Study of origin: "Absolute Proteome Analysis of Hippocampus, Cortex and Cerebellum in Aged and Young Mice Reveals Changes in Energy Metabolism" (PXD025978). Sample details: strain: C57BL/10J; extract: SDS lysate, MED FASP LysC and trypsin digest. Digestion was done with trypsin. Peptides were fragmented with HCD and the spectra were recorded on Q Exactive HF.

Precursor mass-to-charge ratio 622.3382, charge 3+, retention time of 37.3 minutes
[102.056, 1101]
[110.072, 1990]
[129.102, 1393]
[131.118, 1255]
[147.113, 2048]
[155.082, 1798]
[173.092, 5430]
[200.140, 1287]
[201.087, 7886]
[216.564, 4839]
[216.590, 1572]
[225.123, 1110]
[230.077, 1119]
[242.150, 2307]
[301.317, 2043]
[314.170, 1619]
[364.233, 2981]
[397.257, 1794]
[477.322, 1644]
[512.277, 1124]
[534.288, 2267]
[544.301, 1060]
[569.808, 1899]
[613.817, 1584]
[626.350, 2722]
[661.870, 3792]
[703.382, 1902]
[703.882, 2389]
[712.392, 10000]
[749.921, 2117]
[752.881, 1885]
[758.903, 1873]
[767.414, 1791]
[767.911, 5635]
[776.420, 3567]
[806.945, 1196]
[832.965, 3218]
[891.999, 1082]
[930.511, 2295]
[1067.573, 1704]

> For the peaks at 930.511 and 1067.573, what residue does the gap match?
Gap 137.062: histidine (H), residue mass 137.059.

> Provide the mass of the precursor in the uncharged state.
Taking the proton mass 1.00728 off the m/z and then multiplying by 3 gives 1863.993 Da.

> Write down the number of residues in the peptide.
17 residues long.

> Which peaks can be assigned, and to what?
147.113 y1
930.511 y8
1067.573 y9
534.288 y9++
569.808 y10++
626.350 y11++
661.870 y12++
712.392 y13++
776.420 y14++
832.965 y15++
201.087 b2
314.170 b3
129.102 y1-H2O
703.382 y13-H2O++
703.882 y13-NH3++
767.414 y14-H2O++
767.911 y14-NH3++
173.092 a2
242.150 int LQ
102.056 Imm-E
110.072 Imm-H

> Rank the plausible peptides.
AELQTALAHTQQAARQK (99%)

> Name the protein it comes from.
Golgin subfamily A member 2 (Golga2, Q921M4), residues 231 to 247.